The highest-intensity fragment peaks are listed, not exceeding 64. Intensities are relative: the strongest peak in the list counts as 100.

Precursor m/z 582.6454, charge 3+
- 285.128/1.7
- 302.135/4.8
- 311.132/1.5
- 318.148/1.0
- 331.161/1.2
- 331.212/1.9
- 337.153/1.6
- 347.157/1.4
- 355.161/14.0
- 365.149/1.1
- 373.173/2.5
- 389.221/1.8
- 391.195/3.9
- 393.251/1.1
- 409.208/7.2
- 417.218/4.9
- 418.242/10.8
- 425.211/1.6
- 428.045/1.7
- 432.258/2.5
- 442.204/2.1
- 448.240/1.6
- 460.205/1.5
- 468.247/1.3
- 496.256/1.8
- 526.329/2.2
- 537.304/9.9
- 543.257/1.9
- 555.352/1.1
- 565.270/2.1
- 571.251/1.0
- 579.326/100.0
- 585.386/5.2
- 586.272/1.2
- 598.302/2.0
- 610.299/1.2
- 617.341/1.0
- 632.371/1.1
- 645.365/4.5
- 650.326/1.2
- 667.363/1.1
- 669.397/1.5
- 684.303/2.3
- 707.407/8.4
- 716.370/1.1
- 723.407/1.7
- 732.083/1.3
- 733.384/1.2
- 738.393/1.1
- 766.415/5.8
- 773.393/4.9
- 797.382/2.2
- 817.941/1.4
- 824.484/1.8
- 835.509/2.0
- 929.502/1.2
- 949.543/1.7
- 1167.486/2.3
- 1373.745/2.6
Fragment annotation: 409.208 is y3+, 537.304 is y4+, 707.407 is y6+, 835.509 is y7+, 949.543 is y8+, 1373.745 is y12+, 766.415 is y14++, 302.135 is b3+, 373.173 is b4+, 460.205 is b5+, 684.303 is b7+, 797.382 is b8+, 733.384 is b14++, 391.195 is y3-H2O+, 355.161 is b4-H2O+, 347.157 is int. TSAS
Assignment: (+42.01)-ATSASSHLNKGIKQVY - 0.99
Chemical formula: C76H124N22O25 | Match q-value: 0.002

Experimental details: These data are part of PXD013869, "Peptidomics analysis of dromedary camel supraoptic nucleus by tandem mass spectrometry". The sample originates from Camelus dromedarius. Conditions of this sample: run type: fraction series; material: supraoptic nucleus; setting: winter; extract: aqueous 2,5-dihydroxybenzoic acid extract, C18 HPLC fraction. No protease digestion was performed before the peptides were measured. Instrument = impact HD.